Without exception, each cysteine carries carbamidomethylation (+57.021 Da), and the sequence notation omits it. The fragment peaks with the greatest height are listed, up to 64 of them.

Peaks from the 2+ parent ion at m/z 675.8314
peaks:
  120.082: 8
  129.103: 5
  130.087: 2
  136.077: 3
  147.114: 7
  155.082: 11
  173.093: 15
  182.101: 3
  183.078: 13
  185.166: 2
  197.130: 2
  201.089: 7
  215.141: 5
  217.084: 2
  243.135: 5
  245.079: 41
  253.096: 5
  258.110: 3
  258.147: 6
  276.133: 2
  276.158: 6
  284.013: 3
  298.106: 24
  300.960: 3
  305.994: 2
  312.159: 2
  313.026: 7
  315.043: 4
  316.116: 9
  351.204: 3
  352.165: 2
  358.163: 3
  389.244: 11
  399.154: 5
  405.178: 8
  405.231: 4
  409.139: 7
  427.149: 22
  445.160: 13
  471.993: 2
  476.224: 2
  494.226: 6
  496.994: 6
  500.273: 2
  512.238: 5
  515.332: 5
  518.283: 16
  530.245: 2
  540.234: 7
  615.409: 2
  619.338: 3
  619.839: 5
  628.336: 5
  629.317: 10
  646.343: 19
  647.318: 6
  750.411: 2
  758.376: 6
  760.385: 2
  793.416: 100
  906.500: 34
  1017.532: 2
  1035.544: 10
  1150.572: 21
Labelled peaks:
* 147.11 = y1 +K
* 276.16 = y2 +E
* 389.24 = y3 +L
* 518.28 = y4 +E
* 646.34 = y5 +Q
* 793.42 = y6 +F
* 906.50 = y7 +I
* 1035.54 = y8 +E
* 1150.57 = y9 +D
* 201.09 = b2 +EA
* 316.12 = b3 +D
* 445.16 = b4 +E
* 129.10 = y1-H2O
* 130.09 = y1-NH3
* 258.15 = y2-H2O
* 500.27 = y4-H2O
* 628.34 = y5-H2O
* 629.32 = y5-NH3
* 1017.53 = y8-H2O
* 183.08 = b2-H2O
* 298.11 = b3-H2O
* 427.15 = b4-H2O
* 540.23 = b5-H2O
* 173.09 = a2
* 215.14 = internal-EI-CO
* 217.08 = internal-DE-CO
* 243.14 = internal-EI
* 245.08 = internal-DE
* 258.11 = internal-QE
* 358.16 = internal-DEI
* 405.18 = internal-FQE
* 120.08 = imm F
ID: EADEIFQELEK - almost certain
Modified residues: none | Calculated monoisotopic mass: 1349.6351 Da | Cleavages seen: 9 of 10 | Protein's organism: Homo sapiens | Precursor neutral mass: 1349.648 Da | Residues whose order the peaks leave open: E1-A2

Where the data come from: Species of origin: Homo sapiens. Ion dissociation was performed by HCD.